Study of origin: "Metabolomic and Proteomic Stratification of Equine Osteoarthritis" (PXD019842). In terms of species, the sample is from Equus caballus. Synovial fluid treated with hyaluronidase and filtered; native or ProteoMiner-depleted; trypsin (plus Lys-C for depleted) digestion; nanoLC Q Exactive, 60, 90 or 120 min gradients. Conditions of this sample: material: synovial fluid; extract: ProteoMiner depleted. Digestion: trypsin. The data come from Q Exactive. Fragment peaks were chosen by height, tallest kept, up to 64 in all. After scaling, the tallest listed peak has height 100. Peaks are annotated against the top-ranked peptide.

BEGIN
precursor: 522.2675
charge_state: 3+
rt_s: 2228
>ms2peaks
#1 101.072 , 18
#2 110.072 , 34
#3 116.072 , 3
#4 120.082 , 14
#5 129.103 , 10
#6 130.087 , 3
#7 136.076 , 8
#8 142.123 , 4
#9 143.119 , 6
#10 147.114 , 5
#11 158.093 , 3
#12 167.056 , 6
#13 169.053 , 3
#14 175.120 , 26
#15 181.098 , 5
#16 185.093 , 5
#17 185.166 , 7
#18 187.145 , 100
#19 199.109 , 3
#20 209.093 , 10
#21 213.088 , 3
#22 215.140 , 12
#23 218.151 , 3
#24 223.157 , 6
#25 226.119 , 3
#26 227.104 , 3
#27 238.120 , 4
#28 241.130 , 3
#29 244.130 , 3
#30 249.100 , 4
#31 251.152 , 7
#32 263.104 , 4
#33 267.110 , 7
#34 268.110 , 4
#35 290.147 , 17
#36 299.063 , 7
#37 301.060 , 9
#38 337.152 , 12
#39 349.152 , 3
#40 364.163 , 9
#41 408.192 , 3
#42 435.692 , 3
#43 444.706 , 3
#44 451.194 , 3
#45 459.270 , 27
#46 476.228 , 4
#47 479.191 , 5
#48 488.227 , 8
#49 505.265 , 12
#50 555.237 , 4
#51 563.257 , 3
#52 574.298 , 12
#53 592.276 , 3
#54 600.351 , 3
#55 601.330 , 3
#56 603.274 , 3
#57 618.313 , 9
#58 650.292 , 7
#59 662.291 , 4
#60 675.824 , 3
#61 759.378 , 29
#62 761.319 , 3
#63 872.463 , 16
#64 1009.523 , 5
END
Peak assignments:
175.120  y1
459.270  y4
574.298  y5
759.378  y7
872.463  y8
1009.523  y9
505.265  y9²⁺
618.313  y11²⁺
675.824  y12²⁺
215.140  b2
158.093  y1-NH3
187.145  a2
185.093  int DP-CO
199.109  int PE-CO
209.093  int PE-H2O
213.088  int DP
223.157  int HL-CO
227.104  int PE
249.100  int EH-H2O
251.152  int HL
267.110  int EH
364.163  int PEH
479.191  int DPEH
101.072  imm(Q)
110.072  imm(H)
Match: TLDPEHLGQN(+0.98)GVQR [secure, 99%]
PTMs: deamidation on N10; Chemical formula: C65H105N21O24; Theoretical neutral mass: 1563.7641 Da; Intensity explained: 64%; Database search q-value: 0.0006; Protein: Complement C3 (C3, A0A9L0RG95); Residues: 1019-1032; Taxon: Equus caballus; Measured neutral mass: 1563.781 Da; Stretches of unproven order: T1-L2, P4-E5, G8-Q9, G11-Q13